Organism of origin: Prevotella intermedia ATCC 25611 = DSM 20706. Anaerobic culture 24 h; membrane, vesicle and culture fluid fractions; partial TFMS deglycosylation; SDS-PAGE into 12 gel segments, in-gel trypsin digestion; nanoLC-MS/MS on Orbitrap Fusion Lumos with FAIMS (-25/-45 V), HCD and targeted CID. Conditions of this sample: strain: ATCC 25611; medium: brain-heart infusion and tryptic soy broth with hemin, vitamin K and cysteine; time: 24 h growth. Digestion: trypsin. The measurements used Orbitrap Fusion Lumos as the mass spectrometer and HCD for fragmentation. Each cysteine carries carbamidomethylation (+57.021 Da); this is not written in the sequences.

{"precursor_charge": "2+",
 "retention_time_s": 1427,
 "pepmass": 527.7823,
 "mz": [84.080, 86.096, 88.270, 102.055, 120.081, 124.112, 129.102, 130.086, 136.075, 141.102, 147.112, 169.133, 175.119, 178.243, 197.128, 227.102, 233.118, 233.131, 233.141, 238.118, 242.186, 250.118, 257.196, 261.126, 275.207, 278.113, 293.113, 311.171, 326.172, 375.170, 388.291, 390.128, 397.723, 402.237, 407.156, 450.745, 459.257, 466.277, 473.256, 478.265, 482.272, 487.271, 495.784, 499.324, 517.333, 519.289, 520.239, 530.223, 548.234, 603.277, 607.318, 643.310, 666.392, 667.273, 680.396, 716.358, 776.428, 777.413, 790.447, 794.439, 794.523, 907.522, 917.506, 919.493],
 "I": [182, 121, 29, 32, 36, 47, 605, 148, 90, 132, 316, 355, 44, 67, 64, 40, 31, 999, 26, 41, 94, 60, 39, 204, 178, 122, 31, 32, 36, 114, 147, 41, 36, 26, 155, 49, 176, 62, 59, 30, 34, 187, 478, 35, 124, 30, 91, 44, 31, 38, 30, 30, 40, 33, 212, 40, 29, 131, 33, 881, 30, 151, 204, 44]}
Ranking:
1) M(+15.99)INYELKK (0.99)
PTMs: oxidation on M1 | Molecular formula: C47H79N11O14S | Explained intensity: 74% | Backbone bonds with an ion: 7 of 7 | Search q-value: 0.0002
What each peak is:
84.080,immonium K-NH3
86.096,immonium L/I
102.055,immonium E
129.102,y1-H2O+
130.086,y1-NH3+
136.075,immonium Y
147.112,y1+
197.128,b2-CH4SO+
233.131,a2+
242.186,int(LK)
250.118,int(NY-CO)
257.196,y2-H2O+
261.126,b2+
275.207,y2+
278.113,int(NY)
293.113,int(YE)
311.171,b3-CH4SO+
375.170,b3+
388.291,y3+
397.723,y6++
407.156,int(NYE)
495.784,prec-CH4SO++
499.324,y4-H2O+
517.333,y4+
520.239,int(INYE)
603.277,b5-CH4SO+
667.273,b5+
680.396,y5+
716.358,b6-CH4SO+
776.428,y6-H2O+
777.413,y6-NH3+
794.439,y6+
907.522,y7+